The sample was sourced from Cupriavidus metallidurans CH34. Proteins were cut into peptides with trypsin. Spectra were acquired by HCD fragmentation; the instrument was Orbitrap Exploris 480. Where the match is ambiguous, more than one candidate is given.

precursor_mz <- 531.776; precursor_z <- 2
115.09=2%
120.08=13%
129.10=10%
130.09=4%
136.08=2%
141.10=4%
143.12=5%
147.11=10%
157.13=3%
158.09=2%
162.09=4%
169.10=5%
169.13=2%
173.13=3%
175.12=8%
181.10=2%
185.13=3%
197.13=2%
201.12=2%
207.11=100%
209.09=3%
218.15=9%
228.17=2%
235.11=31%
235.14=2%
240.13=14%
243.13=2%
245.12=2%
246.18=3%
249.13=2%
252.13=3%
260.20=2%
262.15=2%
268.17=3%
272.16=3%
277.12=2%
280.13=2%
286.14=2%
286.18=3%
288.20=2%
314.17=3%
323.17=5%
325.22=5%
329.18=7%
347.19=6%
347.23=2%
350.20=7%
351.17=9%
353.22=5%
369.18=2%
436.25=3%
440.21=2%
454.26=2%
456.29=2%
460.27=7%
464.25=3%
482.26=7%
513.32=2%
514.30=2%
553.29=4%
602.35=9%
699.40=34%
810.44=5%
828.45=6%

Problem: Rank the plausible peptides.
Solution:
* SFEPAAIEAK	almost certain, 99%

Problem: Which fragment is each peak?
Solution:
ion	m/z
a2	207.11
y7	699.40
b2	235.11
internal PAA	240.13
Imm-F	120.08
y1	147.11
y1-H2O	129.10
y2	218.15
y6	602.35
y7 2+	350.20
y3-H2O	329.18
y4	460.27
internal PAAIE	482.26
y8	828.45
internal PA	169.10
y8-H2O	810.44
internal PAAI	353.22
internal PAAIEA	553.29
y1-NH3	130.09
internal PA-CO	141.10
internal AI	185.13
internal AI-CO	157.13
internal AIE	314.17
y2-NH3	201.12
internal EPAA	369.18
internal IE	243.13
internal FE	277.12
internal FE-CO	249.13